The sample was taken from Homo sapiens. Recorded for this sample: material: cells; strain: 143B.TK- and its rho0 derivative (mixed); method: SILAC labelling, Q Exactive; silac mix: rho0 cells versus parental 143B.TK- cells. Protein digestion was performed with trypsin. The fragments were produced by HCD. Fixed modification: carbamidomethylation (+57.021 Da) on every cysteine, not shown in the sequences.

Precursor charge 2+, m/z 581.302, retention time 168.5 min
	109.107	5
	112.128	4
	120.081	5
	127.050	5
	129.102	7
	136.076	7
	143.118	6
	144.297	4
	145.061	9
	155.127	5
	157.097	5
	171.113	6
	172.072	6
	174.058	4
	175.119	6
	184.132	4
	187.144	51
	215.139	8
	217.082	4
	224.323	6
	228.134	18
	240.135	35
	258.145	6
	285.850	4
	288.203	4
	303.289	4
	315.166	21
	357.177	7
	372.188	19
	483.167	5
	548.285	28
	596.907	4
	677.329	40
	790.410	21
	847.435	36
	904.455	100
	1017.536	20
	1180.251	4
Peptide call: (+43.01)-TLGGLEMELR - 0.99
Molecular formula: C48H84N14O17S | Protein match: Hypoxia up-regulated protein 1 (HYOU1, Q9Y4L1) | Protein positions: 269-278 | Taxon: Homo sapiens | Neutral mass: 1160.589 Da | Order not shown by the fragments: M7-E8
Peak identities: 143.118 LG-CO internal; 145.061 b1; 171.113 LG internal; 175.119 y1; 228.134 LGG internal; 240.135 b2-H2O; 258.145 b2; 288.203 y2; 315.166 b3; 357.177 GGLE internal; 372.188 b4; 548.285 y4; 677.329 y5; 790.410 y6; 847.435 y7; 904.455 y8; 1017.536 y9